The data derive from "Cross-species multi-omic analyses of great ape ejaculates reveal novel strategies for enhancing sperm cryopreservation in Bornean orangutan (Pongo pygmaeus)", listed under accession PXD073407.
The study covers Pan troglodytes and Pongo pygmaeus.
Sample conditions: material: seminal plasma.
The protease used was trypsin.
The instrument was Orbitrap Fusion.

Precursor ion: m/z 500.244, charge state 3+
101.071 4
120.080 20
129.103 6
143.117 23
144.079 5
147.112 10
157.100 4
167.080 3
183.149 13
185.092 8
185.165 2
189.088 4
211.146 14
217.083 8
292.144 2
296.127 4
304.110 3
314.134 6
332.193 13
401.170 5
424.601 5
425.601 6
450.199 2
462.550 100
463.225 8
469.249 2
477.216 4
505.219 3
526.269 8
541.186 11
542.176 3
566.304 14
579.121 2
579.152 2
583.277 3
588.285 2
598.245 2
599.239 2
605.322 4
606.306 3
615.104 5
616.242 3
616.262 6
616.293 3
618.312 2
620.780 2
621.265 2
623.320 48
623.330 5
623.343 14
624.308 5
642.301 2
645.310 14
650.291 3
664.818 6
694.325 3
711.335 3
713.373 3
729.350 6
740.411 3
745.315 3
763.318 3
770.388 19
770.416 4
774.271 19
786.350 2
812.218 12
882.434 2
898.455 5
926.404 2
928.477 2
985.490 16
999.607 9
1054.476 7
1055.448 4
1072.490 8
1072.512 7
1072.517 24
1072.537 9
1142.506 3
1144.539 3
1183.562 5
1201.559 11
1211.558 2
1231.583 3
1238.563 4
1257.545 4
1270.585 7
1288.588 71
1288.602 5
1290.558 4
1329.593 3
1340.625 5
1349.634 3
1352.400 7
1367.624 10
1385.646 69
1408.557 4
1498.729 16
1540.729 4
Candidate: LPSESSQFPH[+57.0215]GQK
How sure: 0.75
Runners-up: none of these - 0.25
Fragment ions:
m/z 101.07: imm(Q)
m/z 120.08: imm(F)
m/z 129.10: y1-H2O
m/z 147.11: y1
m/z 183.15: a2
m/z 211.15: b2
m/z 314.13: int PSE
m/z 332.19: y3
m/z 450.20: int SSQF
m/z 462.55: y12^3+
m/z 526.27: y4
m/z 583.28: b6-H2O
m/z 606.31: y5-NH3
m/z 623.33: y5
m/z 711.34: b7-H2O
m/z 729.35: b7
m/z 770.39: y6
m/z 898.46: y7
m/z 985.49: y8
m/z 1072.52: y9
m/z 1183.56: y10-H2O
m/z 1201.56: y10
m/z 1270.59: y11-H2O
m/z 1288.59: y11
m/z 1367.62: y12-H2O
m/z 1385.65: y12
m/z 1498.73: precursor